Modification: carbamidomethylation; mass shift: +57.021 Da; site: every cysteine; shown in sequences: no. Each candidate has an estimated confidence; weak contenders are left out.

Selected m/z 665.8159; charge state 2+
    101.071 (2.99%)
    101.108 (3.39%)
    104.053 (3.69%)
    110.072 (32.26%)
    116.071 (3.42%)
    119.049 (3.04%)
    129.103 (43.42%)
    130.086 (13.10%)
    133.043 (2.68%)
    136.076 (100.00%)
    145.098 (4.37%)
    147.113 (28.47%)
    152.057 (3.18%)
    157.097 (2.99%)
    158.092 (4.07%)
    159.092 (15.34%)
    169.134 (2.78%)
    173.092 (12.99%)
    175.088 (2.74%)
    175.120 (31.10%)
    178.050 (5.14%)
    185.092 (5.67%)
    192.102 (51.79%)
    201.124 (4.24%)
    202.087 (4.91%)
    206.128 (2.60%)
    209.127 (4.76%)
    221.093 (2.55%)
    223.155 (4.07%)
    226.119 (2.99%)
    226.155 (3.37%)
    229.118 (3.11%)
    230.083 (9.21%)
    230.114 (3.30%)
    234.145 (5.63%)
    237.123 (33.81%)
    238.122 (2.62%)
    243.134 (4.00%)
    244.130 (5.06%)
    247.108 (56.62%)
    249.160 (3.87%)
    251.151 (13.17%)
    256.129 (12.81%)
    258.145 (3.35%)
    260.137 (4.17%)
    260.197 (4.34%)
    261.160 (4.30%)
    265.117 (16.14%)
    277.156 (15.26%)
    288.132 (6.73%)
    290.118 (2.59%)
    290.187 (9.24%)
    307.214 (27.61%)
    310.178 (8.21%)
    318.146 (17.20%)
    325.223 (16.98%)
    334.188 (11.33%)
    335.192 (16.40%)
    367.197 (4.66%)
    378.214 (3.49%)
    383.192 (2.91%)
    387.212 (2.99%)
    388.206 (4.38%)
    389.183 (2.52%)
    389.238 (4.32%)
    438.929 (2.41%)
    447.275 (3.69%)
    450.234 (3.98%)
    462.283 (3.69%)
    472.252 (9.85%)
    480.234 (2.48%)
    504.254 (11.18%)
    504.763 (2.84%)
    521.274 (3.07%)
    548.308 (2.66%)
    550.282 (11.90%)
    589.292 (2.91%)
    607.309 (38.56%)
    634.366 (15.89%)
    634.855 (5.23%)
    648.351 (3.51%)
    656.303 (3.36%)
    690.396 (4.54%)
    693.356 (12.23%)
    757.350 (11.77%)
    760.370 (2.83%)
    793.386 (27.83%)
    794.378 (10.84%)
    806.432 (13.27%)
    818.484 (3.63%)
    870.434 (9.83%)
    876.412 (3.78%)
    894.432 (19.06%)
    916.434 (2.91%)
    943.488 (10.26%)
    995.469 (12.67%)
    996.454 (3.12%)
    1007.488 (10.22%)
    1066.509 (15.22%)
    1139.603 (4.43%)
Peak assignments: y(1) +K at 147.113; y(2) +S at 234.145; y(3) +T at 335.192; y(5) +SQ at 550.282; y(6) +G at 607.309; y(7) +W at 793.386; y(8) +T at 894.432; y(9) +T at 995.469; y(10) +A at 1066.509; b(2) +YT at 265.117; b(9) at 996.454; y(1)-18 at 129.103; y(1)-17 at 130.086; y(6)-18 at 589.292; y(8)-18 at 876.412; b(2)-18 at 247.108; b(3)-18 at 318.146; a(2) at 237.123; TA-28 internal at 145.098; TA internal at 173.092; QT internal at 230.114; TW-28 internal at 260.137; TW internal at 288.132; TTW internal at 389.183; imm. Q at 101.071; imm. K at 101.108; imm. Y at 136.076; imm. W at 159.092
Interpretation: YTATTWGSQTSK - 99%
Molecular formula: C58H87N15O21
Precursor mass error: -2.1 ppm
Bond coverage: 9 of 11
Protein: Uncharacterized protein (NCU05219, V5IP34)
Position in protein: 733-744
Species: Neurospora crassa
Observed mass: 1329.617 Da
Stretches of unproven order: Y1-T2, S8-Q9

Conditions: Species: Neurospora crassa. Sample conditions: strain: FGSC 2489; genotype: wild type; medium: Vogel's salts, pre-grown on 2% sucrose; treatment: cellobiose; dose: 0.5%; time: 2 minute. The proteins underwent trypsin digestion. MS used: Q Exactive.